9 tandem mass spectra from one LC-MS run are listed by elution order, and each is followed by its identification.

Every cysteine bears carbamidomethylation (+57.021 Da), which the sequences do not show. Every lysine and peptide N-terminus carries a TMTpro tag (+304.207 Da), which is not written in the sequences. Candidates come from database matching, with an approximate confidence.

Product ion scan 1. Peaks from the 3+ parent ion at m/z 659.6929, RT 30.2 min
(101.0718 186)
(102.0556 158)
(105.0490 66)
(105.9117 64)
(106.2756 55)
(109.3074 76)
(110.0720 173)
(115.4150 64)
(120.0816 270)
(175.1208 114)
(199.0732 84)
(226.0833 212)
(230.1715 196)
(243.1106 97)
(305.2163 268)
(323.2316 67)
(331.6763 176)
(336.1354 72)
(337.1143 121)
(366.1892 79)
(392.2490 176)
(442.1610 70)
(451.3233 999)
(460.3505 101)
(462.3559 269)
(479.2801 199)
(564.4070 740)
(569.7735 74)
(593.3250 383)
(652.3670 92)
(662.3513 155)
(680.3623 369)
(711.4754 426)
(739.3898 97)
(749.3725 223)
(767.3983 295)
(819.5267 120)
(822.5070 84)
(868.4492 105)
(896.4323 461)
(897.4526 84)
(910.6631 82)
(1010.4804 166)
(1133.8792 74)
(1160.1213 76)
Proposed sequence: SSNSSENQQFLK (99%)
PTMs: only the fixed ones
Source protein: MAP kinase-activating death domain protein (Madd, Q80U28)
Position in protein: 934-945
Order taken from the database: none
Ions assigned:
451.3233	y1
564.4070	y2
896.4323	b6
711.4754	y3
593.3250	b3
680.3623	b4
767.3983	b5
120.0816	F immonium
305.2163	cleaved tag
749.3725	b5-18
479.2801	b2
101.0718	Q immonium
392.2490	b1
1010.4804	b7
102.0556	E immonium
662.3513	b4-18
739.3898	a5
243.1106	NQ internal
652.3670	a4
822.5070	y4-17

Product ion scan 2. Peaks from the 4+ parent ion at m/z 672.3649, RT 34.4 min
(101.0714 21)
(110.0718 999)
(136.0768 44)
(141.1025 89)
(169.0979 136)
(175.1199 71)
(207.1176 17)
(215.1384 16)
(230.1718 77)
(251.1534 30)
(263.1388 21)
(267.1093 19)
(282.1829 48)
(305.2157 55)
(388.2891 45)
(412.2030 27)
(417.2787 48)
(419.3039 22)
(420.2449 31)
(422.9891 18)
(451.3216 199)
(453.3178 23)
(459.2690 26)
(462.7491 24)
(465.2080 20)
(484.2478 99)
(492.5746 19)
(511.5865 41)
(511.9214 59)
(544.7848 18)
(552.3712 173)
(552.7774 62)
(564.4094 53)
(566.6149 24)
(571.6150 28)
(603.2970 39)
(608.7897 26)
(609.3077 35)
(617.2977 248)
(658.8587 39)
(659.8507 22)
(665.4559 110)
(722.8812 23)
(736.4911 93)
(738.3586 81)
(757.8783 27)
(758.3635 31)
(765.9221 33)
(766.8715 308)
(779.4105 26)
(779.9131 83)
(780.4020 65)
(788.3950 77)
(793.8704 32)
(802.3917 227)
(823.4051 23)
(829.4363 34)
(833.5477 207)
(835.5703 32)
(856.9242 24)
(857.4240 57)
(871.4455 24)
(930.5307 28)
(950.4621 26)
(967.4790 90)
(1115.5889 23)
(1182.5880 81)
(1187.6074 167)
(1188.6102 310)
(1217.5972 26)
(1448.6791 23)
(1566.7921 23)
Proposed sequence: DRFEDHEIEGAHLPALTK (90%)
PTMs: only the fixed ones
Source protein: SH3 and multiple ankyrin repeat domains protein 3 (Shank3, Q4ACU6)
Position in protein: 1686-1703
Order taken from the database: R2-D5, I8-E9, H12-L13
Ions assigned:
110.0718	H immonium
766.8715	b10^2
617.2977	b7^2
802.3917	b11^2
833.5477	y5
451.3216	y1
552.3712	y2
169.0979	PA internal
665.4559	y3
484.2478	b5^2
736.4911	y4
967.4790	b5
141.1025	PA-28 internal
738.3586	b9^2
552.7774	b6^2
511.9214	b10^3+i
305.2157	cleaved tag
282.1829	LPA internal
417.2787	y5^2
511.5865	b10^3
793.8704	b11-17^2
420.2449	b1
758.3635	b10-17^2
251.1534	HL internal
757.8783	b10-18^2
608.7897	b7-17^2
950.4621	b5-17
267.1093	HE internal
492.5746	b9^3
215.1384	LT internal

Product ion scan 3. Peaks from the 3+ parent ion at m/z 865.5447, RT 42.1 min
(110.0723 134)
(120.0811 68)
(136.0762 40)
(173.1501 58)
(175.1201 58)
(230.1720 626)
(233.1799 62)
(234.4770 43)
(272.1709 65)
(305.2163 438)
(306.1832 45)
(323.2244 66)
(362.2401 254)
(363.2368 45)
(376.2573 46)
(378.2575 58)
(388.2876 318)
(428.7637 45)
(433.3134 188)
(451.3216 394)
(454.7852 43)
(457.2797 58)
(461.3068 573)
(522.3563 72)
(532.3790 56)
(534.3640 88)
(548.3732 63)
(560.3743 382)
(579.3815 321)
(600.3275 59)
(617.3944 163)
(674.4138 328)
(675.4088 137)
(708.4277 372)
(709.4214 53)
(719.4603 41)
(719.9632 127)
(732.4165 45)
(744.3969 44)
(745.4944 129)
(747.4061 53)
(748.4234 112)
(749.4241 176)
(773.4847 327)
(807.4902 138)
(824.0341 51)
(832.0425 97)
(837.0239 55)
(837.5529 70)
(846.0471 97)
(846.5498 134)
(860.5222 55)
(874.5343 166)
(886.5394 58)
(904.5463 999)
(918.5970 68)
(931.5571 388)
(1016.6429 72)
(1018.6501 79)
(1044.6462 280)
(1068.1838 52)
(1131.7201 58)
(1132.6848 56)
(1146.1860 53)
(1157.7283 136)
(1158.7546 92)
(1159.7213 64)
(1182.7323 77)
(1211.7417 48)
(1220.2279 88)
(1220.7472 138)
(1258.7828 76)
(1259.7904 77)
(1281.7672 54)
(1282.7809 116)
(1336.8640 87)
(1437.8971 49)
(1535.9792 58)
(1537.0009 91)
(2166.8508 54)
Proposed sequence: GVVGGVTGIITKPVEGAK (99%)
PTMs: only the fixed ones
Source protein: Intermembrane lipid transfer protein VPS13C (Vps13c, Q8BX70)
Position in protein: 3522-3539
Order taken from the database: none
Ions assigned:
904.5463	y6
461.3068	b2
305.2163	cleaved tag
451.3216	y1
931.5571	b8
560.3743	b3
708.4277	y4
674.4138	b5
773.4847	b6
579.3815	y3
1044.6462	b9
362.2401	b1
433.3134	a2
874.5343	b7
617.3944	b4
807.4902	y5
1157.7283	b10
846.5498	b12^2+i
745.4944	a6
846.0471	b12^2
1336.8640	y7
1259.7904	b11+i
1258.7828	b11
1016.6429	a9
522.3563	y2
886.5394	y6-18
532.3790	a3
837.0239	b12-18^2
824.0341	y10-17^2
1437.8971	y8
719.4603	y8^2

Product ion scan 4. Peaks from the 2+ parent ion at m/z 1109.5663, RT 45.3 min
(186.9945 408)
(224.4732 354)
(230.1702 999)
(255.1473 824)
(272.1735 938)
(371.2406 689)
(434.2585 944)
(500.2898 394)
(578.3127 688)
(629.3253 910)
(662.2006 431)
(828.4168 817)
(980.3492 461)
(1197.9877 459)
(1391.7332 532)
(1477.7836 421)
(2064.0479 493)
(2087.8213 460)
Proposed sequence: EGSYSISVLYGEEEVPR (90%)
PTMs: only the fixed ones
Source protein: Filamin-A (Flna, Q8BTM8)
Position in protein: 1516-1532
Order taken from the database: G2-S3, Y4-S5, I6-E12, P16-R17
Ions assigned:
434.2585	b1
272.1735	y2
629.3253	y5
255.1473	y2-17
828.4168	b5
371.2406	y3
578.3127	b3
500.2898	y4

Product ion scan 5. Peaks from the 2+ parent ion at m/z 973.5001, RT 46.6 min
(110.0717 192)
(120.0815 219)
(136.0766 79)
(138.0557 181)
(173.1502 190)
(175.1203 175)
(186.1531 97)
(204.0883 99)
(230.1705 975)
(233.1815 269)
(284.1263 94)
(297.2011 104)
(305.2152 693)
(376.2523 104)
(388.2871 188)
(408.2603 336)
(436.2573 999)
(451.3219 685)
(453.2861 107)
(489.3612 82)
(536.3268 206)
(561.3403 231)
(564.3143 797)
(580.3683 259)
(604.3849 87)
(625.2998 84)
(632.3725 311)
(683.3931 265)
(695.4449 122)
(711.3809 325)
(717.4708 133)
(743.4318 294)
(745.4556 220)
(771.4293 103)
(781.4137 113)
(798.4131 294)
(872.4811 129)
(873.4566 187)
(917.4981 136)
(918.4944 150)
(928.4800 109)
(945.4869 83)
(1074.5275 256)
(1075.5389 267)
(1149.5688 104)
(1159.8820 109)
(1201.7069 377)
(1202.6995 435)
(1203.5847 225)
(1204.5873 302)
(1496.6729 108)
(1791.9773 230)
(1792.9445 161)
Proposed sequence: MQFSFEEYEK (99%)
PTMs: only the fixed ones
Source protein: IQ motif and SEC7 domain-containing protein 2 (Iqsec2, Q5DU25)
Position in protein: 380-389
Order taken from the database: none
Ions assigned:
436.2573	b1
564.3143	b2
305.2152	cleaved tag
451.3219	y1
408.2603	a1
711.3809	b3
1204.5873	b7+i
798.4131	b4
743.4318	y3
1075.5389	b6+i
683.3931	a3
580.3683	y2
1074.5275	b6
1203.5847	b7
120.0815	F immonium
536.3268	a2
918.4944	a5+i
917.4981	a5
872.4811	y4
945.4869	b5
136.0766	Y immonium

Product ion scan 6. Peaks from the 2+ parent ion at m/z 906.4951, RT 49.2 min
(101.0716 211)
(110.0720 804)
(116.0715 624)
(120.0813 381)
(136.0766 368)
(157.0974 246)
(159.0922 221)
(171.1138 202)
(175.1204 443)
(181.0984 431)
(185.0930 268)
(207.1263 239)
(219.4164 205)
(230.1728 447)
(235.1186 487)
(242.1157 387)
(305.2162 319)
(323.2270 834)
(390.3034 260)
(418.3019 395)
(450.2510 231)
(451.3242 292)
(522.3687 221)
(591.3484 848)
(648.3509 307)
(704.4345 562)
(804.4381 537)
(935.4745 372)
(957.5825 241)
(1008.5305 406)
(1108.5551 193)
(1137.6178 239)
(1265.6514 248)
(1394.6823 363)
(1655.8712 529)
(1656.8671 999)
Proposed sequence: LEQEMVLSQAFGR (90%)
PTMs: only the fixed ones
Source protein: Diacylglycerol lipase-alpha (Dagla, Q6WQJ1)
Position in protein: 443-455
Order taken from the database: Q3-E4, V6-Q9, A10-G12
Ions assigned:
804.4381	b4
175.1204	y1
1008.5305	y9
418.3019	b1
120.0813	F immonium
935.4745	b5
1394.6823	y12
305.2162	cleaved tag
390.3034	a1
1265.6514	y11
450.2510	y4
101.0716	Q immonium

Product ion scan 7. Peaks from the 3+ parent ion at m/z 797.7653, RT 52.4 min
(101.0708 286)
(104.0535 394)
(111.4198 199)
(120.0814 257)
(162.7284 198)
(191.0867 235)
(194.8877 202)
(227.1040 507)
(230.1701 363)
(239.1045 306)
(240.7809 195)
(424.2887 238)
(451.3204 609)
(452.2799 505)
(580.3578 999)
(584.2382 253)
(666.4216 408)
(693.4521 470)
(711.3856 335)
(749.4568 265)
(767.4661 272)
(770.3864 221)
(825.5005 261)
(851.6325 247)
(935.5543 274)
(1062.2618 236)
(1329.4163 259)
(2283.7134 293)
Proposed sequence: FLTTVSMEQPEMLEK (90%)
PTMs: only the fixed ones
Source protein: Glutathione S-transferase kappa 1 (Gstk1, Q9DCM2)
Position in protein: 102-116
Order taken from the database: L2-T3, V5-M12
Ions assigned:
580.3578	y2
451.3204	y1
227.1040	PE internal
452.2799	b1
693.4521	y3
666.4216	b3
104.0535	M immonium
101.0708	Q immonium
935.5543	b6-18
767.4661	b4
749.4568	b4-18
120.0814	F immonium
424.2887	a1

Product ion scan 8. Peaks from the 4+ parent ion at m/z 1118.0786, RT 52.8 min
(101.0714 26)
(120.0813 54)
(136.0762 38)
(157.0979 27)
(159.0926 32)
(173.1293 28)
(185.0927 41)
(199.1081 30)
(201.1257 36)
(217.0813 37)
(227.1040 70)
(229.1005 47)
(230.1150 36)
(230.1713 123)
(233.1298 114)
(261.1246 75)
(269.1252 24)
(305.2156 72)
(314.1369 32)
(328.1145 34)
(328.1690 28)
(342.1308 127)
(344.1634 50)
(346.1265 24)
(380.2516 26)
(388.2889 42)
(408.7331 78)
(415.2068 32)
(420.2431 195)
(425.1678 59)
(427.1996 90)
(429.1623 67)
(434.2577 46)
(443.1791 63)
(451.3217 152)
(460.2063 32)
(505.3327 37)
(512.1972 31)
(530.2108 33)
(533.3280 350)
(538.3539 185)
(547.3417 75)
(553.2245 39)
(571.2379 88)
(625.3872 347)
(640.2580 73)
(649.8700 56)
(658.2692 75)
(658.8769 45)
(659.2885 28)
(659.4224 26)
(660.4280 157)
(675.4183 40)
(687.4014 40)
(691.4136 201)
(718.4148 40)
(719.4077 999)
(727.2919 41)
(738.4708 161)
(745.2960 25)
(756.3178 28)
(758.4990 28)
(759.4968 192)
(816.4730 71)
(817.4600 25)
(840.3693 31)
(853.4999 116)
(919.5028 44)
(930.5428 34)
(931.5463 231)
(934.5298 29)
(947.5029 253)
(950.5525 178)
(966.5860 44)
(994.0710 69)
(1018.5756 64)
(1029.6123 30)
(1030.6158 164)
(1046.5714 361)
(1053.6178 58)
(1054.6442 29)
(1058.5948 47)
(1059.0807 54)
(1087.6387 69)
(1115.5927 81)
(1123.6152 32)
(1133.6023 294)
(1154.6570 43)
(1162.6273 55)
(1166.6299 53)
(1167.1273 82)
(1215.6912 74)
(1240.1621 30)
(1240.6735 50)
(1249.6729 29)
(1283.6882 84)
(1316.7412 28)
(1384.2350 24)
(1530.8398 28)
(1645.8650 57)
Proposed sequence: DLWPMVSPEDTQSLSFSEESPSKETSLDISSK (99%)
PTMs: only the fixed ones
Source protein: Microtubule-associated protein 1A (Map1a, Q9QYR6)
Position in protein: 1171-1202
Order taken from the database: P4-M5, P8-S15, S17-E18, P21-E24
Ions assigned:
719.4077	b3
1046.5714	b6
533.3280	b2
625.3872	y3
1133.6023	b7
947.5029	b5
691.4136	a3
420.2431	b1
538.3539	y2
950.5525	y12^2
738.4708	y4
451.3217	y1
342.1308	PED internal
853.4999	y5
571.2379	PEDTQ internal
1167.1273	y16^2+i
1115.5927	b7-18
658.2692	PEDTQS internal
305.2156	cleaved tag
227.1040	PE internal
994.0710	y13^2
429.1623	SPED internal
1018.5756	a6
443.1791	PEDT internal
1053.6178	y7
120.0813	F immonium
1166.6299	y16^2
1240.6735	y17^2+i
1058.5948	y14^2
229.1005	PM internal
919.5028	a5
966.5860	y6
1154.6570	y8
185.0927	SP internal
217.0813	DT internal
505.3327	a2
201.1257	SL internal
230.1150	TQ internal
328.1145	EDT-18 internal
314.1369	SPE internal
159.0926	W immonium
199.1081	PE-28 internal
1240.1621	y17^2
173.1293	SL-28 internal
328.1690	PMV internal
157.0979	SP-28 internal
101.0714	Q immonium
346.1265	EDT internal

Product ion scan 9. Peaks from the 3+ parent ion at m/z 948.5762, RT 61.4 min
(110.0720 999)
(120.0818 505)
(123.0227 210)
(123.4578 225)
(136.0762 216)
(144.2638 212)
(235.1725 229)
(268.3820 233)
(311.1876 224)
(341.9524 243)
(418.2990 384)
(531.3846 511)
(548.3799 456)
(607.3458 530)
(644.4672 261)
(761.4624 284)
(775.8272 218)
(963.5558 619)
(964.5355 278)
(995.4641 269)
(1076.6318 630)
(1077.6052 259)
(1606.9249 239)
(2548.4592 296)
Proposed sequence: ELTLMALHMIPLILLTTSPK (85%)
PTMs: only the fixed ones
Order taken from the database: E1-L4, M5-A6, M9-S18, P19-K20
Ions assigned:
110.0720	H immonium
1076.6318	b7
963.5558	b6
607.3458	b8^2
548.3799	y2
761.4624	b4

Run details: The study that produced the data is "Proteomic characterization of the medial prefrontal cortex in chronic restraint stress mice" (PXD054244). The analysed material came from Mus musculus. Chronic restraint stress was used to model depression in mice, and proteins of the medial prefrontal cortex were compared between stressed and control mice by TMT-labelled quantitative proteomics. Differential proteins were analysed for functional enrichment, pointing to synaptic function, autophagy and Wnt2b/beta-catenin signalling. Recorded for this sample: material: medial prefrontal cortex. The proteins had been digested by trypsin. MS used: Orbitrap Fusion Lumos.